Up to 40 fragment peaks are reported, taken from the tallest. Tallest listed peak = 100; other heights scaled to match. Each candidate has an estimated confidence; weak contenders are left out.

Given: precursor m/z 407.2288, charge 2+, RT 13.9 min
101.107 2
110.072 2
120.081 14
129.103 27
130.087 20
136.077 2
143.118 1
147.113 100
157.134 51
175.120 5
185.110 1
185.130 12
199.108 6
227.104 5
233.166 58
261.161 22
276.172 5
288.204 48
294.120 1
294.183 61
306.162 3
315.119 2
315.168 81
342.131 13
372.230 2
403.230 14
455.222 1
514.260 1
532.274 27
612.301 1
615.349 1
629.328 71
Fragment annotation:
175.120  y1
288.204  y2
403.230  y3
532.274  y4
629.328  y5
315.168  y5²⁺
185.130  b2
514.260  y4-H2O
612.301  y5-NH3
306.162  y5-H2O²⁺
157.134  a2
199.108  internal-PE-CO
227.104  internal-PE
342.131  internal-PED
Likeliest peptide: ALPEDIR (confidence 0.99)
Bond coverage: 5 of 6
Organism: Acididesulfobacillus acetoxydans
Observed mass: 812.443 Da
Order taken from the database: A1-L2

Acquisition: Taxonomy: Acididesulfobacillus acetoxydans. Recorded for this sample: strain: DSM 29876; material: cells; medium: anoxic basal medium with glycerol and yeast extract; time: mid-exponential phase; treatment: nitrate as electron acceptor (20 mM nitrate). The proteins were cleaved with trypsin. Fragmentation was carried out by HCD, with Orbitrap Exploris 480 as the instrument.